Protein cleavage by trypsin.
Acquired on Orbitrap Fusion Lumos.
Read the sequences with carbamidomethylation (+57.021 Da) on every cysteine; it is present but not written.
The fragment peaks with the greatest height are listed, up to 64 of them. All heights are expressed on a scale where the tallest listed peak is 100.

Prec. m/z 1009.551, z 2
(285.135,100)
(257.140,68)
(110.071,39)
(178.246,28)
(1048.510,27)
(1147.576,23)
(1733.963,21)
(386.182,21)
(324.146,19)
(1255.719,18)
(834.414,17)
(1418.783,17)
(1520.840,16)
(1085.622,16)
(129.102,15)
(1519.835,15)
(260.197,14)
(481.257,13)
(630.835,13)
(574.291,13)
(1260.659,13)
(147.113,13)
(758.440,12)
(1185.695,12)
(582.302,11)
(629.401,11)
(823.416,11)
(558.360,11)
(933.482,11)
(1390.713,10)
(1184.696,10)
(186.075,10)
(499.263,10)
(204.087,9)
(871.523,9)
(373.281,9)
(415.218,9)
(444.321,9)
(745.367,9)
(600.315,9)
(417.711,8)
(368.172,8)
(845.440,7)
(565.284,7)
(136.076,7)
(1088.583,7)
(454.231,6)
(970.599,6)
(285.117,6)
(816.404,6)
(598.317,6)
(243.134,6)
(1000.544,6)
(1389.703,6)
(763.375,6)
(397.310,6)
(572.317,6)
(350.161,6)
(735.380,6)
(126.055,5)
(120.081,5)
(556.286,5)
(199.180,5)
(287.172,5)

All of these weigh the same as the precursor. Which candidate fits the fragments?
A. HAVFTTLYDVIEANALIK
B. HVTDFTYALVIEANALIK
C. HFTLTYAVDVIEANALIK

The answer is C, HFTLTYAVDVIEANALIK. How many b and y ions match? 19 for A, 16 for B and 29 for C.

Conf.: 99%
Annotated peaks: 147.113 y1; 260.197 y2; 373.281 y3; 444.321 y4; 558.360 y5; 629.401 y6; 758.440 y7; 871.523 y8; 970.599 y9; 1085.622 y10; 1184.696 y11; 1255.719 y12; 1418.783 y13; 1519.835 y14; 1733.963 y16; 285.135 b2; 386.182 b3; 499.263 b4; 600.315 b5; 763.375 b6; 834.414 b7; 933.482 b8; 1048.510 b9; 1147.576 b10; 574.291 b10^2+; 1260.659 b11; 630.835 b11^2+; 1389.703 b12; 823.416 b15^2+; 129.102 y1-18; 368.172 b3-18; 481.257 b4-18; 582.302 b5-18; 745.367 b6-18; 816.404 b7-18; 565.284 b10-18^2+; 257.140 a2; 572.317 a5; 735.380 a6; 1000.544 precursor-18^2+; 243.134 internal IE; 110.071 immonium H; 120.081 immonium F; 136.076 immonium Y; 1185.695 y11 13C; 1520.840 y14 13C